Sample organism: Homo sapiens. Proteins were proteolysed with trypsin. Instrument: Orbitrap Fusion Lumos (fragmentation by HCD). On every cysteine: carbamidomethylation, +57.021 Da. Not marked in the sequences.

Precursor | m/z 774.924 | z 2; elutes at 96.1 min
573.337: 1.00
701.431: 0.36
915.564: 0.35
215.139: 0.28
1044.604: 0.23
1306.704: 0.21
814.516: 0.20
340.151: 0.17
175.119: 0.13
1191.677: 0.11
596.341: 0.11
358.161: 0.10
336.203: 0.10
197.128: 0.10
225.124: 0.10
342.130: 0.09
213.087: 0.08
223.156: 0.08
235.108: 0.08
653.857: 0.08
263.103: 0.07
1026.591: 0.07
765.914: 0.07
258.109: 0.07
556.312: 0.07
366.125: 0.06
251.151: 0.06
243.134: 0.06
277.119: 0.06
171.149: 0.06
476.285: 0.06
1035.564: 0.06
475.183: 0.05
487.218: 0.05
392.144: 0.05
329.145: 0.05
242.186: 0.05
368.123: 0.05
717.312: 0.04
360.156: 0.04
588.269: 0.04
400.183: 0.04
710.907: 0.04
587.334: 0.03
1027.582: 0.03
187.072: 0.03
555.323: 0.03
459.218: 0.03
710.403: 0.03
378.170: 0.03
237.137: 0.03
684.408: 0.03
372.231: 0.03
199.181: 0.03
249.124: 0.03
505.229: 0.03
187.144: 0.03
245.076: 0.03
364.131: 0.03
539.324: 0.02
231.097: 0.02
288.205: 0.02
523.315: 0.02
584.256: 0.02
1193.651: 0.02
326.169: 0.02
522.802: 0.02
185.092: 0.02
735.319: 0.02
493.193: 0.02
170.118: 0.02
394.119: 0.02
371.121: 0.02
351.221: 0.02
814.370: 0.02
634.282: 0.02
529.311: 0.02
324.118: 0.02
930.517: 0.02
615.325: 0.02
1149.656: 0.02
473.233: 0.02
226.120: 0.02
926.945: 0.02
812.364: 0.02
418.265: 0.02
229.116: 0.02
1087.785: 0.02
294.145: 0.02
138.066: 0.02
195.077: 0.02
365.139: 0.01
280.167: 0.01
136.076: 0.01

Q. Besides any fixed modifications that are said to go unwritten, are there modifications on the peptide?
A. No, there is none to report.

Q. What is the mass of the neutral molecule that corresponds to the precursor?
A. 1547.833 Da. Working: subtract the proton mass 1.00728 from the m/z, then multiply by 2.

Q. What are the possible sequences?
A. {"EIDFETLKPSTLR": "90%"}

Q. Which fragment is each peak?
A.
175.12	y1
288.21	y2
476.29	y4
573.34	y5
701.43	y6
351.22	y6^2+
814.52	y7
915.56	y8
1044.60	y9
522.80	y9^2+
1191.68	y10
596.34	y10^2+
1306.70	y11
653.86	y11^2+
710.40	y12^2+
243.13	b2
358.16	b3
505.23	b4
735.32	b6
555.32	y5-H2O
556.31	y5-NH3
684.41	y6-NH3
1026.59	y9-H2O
1027.58	y9-NH3
587.33	y10-H2O^2+
225.12	b2-H2O
340.15	b3-H2O
487.22	b4-H2O
717.31	b6-H2O
215.14	a2
765.91	precursor-H2O^2+
185.09	int(PS)
213.09	int(ET-H2O)
231.10	int(ET)
235.11	int(DF-CO)
242.19	int(LK)
249.12	int(FE-CO)
263.10	int(DF)
277.12	int(FE)
392.14	int(DFE)
493.19	int(DFET)
710.91	y12^2+ M+1